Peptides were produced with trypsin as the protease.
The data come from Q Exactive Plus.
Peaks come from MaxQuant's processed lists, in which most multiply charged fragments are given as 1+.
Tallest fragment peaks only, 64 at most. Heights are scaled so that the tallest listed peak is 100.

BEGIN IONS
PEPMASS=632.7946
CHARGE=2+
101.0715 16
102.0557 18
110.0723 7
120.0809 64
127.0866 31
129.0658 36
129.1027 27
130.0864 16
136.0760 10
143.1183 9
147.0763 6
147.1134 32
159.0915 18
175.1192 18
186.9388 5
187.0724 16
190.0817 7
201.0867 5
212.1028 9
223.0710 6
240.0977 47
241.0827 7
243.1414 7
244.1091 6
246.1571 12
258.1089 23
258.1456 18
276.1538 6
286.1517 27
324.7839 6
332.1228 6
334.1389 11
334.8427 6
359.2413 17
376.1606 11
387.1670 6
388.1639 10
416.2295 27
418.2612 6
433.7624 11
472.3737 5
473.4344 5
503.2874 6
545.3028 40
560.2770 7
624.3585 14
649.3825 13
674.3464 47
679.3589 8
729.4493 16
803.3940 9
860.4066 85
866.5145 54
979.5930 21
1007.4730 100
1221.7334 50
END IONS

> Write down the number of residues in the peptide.
Its length is 11 residues.

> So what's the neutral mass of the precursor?
In daltons, 1263.575, from (m/z − 1.00728) × 2.

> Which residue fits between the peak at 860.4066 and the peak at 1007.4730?
The separation is 147.0664, consistent with phenylalanine (F) at residue mass 147.0684.

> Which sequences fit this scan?
  EQFGEEADLAR	99%

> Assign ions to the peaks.
1007.4730 y(9)+, 860.4066 y(8)+, 120.0809 Imm-F, 240.0977 b(2)-H2O+, 674.3464 y(6)+, 545.3028 y(5)+, 258.1089 b(2)+, 102.0557 a(1)+, 175.1192 y(1)+, 359.2413 y(3)+, 187.0724 int(GE), 101.0715 Imm-Q, 246.1571 y(2)+, 334.1389 int(FGE), 803.3940 y(7)+, 241.0827 b(2)-NH3+, 387.1670 b(3)-H2O+, 201.0867 int(EA)

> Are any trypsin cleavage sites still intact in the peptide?
It has none.

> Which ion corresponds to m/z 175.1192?
For m/z 175.1192, the assignment is y(1)+: the last residue (R), charge 1+.